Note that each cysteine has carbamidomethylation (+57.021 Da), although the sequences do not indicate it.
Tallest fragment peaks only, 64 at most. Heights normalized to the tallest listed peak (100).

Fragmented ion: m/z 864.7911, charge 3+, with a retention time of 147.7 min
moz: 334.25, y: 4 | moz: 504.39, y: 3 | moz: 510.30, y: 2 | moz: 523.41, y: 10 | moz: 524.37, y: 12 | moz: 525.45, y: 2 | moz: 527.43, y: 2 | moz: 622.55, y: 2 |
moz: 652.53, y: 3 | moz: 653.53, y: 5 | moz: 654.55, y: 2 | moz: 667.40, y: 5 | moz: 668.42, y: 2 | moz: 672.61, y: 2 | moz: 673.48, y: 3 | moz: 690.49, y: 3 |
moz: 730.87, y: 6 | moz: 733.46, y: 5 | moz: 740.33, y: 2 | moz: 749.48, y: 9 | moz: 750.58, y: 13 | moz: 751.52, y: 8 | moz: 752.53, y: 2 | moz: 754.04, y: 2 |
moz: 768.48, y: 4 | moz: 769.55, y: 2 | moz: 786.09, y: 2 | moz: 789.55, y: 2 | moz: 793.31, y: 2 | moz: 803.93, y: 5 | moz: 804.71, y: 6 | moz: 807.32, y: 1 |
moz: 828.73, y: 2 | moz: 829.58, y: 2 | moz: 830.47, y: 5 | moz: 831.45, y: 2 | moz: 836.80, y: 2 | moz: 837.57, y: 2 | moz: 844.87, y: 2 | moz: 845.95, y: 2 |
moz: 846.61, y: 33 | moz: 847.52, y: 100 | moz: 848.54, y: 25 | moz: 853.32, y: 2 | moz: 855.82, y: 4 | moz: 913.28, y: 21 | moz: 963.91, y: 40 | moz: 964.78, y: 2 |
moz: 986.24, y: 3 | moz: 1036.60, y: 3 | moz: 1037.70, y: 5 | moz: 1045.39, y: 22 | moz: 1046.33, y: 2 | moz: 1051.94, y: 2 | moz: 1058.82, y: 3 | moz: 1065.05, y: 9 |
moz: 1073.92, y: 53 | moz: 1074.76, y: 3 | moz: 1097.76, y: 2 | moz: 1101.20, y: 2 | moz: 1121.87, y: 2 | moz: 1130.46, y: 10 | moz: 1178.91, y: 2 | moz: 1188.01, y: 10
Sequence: AFDLGYTSMFPVLLGGGELHIVQK - 0.90
Chemical formula: C121H186N28O33S; Calculated monoisotopic mass: 2591.3458 Da; Error: +2.2 ppm; Bond coverage: 8 of 23; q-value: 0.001; Protein: Surfactin synthase subunit 2 (srfAB, Q04747); Location: 1688-1711; Organism: Bacillus subtilis; Specificity: one end was not made by the enzyme
Peaks accounted for: 1073.92 = y20++ | 963.91 = y18++ | 1045.39 = y19++ | 913.28 = y17++ | 750.58 = b7-H2O | 1188.01 = y22++ | 1130.46 = y21++ | 1065.05 = y20-H2O++ or y20-NH3++ | 751.52 = b7-H2O isotope | 730.87 = y14++ | 667.40 = b6 | 1037.70 = y10 | 768.48 = b7 | 334.25 = b3 | 504.39 = b5 | 837.57 = b8-H2O | 769.55 = b7 isotope | 668.42 = b6 isotope

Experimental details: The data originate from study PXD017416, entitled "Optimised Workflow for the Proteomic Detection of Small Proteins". Species sampled: Bacillus subtilis subsp. subtilis str. 168. Cleavage enzyme: trypsin. These are CID spectra. MS2 resolution: low (0.5 m/z tolerance).